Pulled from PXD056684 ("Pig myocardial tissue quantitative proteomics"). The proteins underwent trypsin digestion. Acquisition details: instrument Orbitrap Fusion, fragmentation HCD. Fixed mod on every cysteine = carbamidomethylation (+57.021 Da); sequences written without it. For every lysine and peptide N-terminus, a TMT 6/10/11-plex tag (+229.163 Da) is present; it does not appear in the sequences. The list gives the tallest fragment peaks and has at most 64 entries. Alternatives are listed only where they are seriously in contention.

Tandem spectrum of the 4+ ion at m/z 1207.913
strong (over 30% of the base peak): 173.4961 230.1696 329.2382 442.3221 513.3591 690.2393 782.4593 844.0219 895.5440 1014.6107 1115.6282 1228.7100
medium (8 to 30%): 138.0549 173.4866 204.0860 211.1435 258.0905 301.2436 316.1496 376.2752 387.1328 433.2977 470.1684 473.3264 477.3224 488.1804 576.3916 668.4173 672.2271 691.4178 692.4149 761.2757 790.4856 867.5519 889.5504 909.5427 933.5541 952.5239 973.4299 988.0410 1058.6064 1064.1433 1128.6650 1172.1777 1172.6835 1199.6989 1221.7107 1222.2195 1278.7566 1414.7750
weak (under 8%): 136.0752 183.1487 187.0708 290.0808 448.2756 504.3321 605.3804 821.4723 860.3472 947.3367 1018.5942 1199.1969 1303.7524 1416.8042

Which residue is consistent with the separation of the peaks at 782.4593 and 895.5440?
Spacing 113.0847 -> leucine or isoleucine (L/I), residue mass 113.0841.

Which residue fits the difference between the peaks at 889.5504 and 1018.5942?
That is a gap of 129.0438, so it matches glutamate (E) (residue mass 129.0426).

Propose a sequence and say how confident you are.
VLPENIYGIGEPCETSDAVLVSEVPLMPTKLEVVDVTK
How sure: near certain

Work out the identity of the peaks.
376.2752 (y1+); 477.3224 (y2+); 576.3916 (y3+); 691.4178 (y4+); 790.4856 (y5+); 889.5504 (y6+); 1018.5942 (y7+); 844.0219 (y11++); 909.5427 (y12++); 1014.6107 (y14++); 1064.1433 (y15++); 1128.6650 (y16++); 1172.1777 (y17++); 1221.7107 (y18++); 329.2382 (b1+); 442.3221 (b2+); 668.4173 (b4+); 782.4593 (b5+); 895.5440 (b6+); 1058.6064 (b7+); 1115.6282 (b8+); 1228.7100 (b9+); 1414.7750 (b11+); 301.2436 (a1+); 867.5519 (a6+); 183.1487 (int. LP-CO); 187.0708 (int. GE); 211.1435 (int. LP); 258.0905 (int. PC); 290.0808 (int. CE); 316.1496 (int. VSE); 387.1328 (int. EPC); 488.1804 (int. PCET); 690.2393 (int. PCETSD); 136.0752 (immonium Y); 230.1696 (tag ion); 1172.6835 (y17++ isotope); 1222.2195 (y18++ isotope)

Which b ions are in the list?
b1, b2, b4, b5, b6, b7, b8, b9 and b11.

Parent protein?
Titin (A0A8D0P1X1), residues 23219 to 23256; it is shared, with other genes numbering 17.

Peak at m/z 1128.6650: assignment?
Peak at m/z 1128.6650, assigned y16++: the last 16 residues (EVPLMPTKLEVVDVTK), charge 2+.